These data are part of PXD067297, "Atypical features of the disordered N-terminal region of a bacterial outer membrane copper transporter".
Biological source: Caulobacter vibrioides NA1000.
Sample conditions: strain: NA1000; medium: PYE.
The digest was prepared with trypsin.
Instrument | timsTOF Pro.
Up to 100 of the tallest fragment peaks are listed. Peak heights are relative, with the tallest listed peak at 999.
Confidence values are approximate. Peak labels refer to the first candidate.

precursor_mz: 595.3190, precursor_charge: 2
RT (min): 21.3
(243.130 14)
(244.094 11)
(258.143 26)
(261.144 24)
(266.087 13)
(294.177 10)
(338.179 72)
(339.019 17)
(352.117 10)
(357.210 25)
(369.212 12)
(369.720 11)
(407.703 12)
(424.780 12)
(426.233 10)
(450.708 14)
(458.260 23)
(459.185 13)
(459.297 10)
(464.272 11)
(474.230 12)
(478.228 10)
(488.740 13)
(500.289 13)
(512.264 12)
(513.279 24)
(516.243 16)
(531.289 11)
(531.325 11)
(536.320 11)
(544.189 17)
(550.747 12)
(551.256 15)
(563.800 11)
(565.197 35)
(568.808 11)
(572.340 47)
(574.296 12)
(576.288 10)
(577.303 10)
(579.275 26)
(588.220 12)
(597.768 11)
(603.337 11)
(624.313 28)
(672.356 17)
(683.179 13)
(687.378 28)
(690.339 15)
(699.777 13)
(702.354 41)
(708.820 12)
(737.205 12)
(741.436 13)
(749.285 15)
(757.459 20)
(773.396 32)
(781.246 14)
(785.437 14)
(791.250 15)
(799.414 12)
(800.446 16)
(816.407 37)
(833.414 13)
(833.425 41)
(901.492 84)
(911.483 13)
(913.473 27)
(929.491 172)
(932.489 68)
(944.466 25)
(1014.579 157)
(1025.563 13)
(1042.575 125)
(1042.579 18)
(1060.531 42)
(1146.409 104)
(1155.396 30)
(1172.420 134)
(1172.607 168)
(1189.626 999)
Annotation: 258.143 = b3+, 357.210 = b4+, 426.233 = b5-H2O+, 672.356 = y6-NH3+, 816.407 = y8-NH3+, 833.425 = y8+, 932.489 = y9+, 944.466 = b10+, 1189.626 = prec+
Suggested sequence: LSGVSGWLSGAR (confidence 20%); else ISGVSGWLSGAR (confidence 20%); else other (confidence 60%)
These differ only by I and L, which have the same mass.